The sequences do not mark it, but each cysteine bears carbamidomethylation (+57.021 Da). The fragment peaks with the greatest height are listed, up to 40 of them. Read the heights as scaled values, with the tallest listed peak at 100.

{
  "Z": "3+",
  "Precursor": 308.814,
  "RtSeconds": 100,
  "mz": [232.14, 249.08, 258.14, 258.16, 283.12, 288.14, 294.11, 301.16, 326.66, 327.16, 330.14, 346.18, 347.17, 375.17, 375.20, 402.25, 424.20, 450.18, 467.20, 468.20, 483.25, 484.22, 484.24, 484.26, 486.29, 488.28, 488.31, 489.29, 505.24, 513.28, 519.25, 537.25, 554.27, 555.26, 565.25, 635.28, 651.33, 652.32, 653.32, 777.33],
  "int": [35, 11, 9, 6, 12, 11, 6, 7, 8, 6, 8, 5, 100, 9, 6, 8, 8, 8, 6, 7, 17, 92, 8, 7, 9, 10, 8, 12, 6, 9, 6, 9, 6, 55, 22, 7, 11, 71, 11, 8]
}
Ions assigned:
232.14 → y(2)
326.66 → y(6)²⁺
330.14 → y(3)-NH3
347.17 → y(3)
375.17 → y(7)-NH3²⁺
467.20 → y(4)-NH3
484.22 → y(4)
555.26 → y(5)
635.28 → y(6)-NH3
652.32 → y(6)
Leading candidate: ASNPAHN[+0.9840]GR (98%)
Mods: deamidation on N7 | Formula: C36H57N15O14 | Cleavages seen: 5 of 8 | Species: Homo sapiens | Precursor neutral mass: 923.420 Da

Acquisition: Species in the dataset: Homo sapiens and Sus scrofa domesticus. The digestion used trypsin. Note that the instrument was Bruker Daltonics timsTOF series.